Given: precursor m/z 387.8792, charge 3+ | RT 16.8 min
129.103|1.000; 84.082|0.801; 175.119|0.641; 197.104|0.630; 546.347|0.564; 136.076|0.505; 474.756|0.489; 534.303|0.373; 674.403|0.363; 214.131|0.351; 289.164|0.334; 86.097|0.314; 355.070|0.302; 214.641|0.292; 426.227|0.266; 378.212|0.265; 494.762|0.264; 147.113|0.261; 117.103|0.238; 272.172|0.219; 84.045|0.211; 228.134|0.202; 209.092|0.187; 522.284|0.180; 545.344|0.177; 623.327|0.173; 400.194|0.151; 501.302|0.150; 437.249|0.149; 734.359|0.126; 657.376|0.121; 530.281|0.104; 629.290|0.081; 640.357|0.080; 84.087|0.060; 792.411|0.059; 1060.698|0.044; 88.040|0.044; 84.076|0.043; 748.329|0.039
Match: GRPPNPDRPR
Estimated confidence: very strong
PTMs: none; Chemical formula: C48H80N20O14; Monoisotopic mass: 1160.6163 Da; Error: -0.4 ppm; Intensity explained: 32%; Cleavages seen: 6 of 9; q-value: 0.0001; Protein match: Bromodomain adjacent to zinc finger domain protein 2B (Baz2b, A2AUY4); Location: 763-772; Species: Mus musculus; Neutral mass: 1160.616 Da
Assignments: {"88.040": "Imm-D", "175.119": "y1", "197.104": "b2-NH3", "214.131": "b2", "214.641": "y3++", "272.172": "y2", "426.227": "y7++", "474.756": "y8++", "522.284": "b5", "623.327": "y5-NH3", "640.357": "y5", "734.359": "b7"}

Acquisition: This one is from Mus musculus. Recorded for this sample: material: nuclear extract; extract: GFP-trap immunoprecipitate. For digestion, trypsin was used. How were the spectra acquired? On Q Exactive HF-X, using HCD.